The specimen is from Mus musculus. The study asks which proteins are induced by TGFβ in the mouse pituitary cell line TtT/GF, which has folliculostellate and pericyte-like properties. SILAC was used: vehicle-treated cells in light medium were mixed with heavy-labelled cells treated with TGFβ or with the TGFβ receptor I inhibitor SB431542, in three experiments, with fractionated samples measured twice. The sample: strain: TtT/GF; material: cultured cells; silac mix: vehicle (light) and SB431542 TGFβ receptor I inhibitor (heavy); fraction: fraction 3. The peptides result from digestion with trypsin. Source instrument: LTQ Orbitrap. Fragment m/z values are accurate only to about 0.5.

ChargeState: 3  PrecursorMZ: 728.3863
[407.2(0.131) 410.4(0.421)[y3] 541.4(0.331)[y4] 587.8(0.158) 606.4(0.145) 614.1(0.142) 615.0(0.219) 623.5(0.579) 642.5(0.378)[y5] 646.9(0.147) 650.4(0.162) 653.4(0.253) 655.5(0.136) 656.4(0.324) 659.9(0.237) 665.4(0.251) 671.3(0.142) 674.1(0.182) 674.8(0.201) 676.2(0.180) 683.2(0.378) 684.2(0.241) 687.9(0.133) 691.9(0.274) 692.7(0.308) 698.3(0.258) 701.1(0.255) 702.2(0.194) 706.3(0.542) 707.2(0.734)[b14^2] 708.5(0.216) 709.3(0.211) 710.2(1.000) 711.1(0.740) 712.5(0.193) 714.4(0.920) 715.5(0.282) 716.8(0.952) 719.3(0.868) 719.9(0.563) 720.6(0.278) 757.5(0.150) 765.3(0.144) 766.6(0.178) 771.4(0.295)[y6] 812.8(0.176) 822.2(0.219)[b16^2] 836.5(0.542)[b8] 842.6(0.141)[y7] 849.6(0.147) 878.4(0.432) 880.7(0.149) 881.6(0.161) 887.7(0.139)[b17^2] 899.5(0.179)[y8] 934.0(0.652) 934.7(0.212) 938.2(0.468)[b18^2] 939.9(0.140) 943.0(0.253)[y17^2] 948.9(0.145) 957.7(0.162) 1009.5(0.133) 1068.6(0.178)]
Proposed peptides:
- IGQPTLLLYVDAGAETMTQR(+6) (fairly confident, 90%)
Modifications: a heavy SILAC label on R20
Formula: C89[13C]6H157N25O31S
Precursor mass error: -1.3 ppm
Explained intensity: 21%
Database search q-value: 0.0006
Species: Mus musculus
Measured neutral mass: 2182.137 Da
Residues whose order the peaks leave open: I1-Q3, P4-L8, Y9-A12, Q19-R20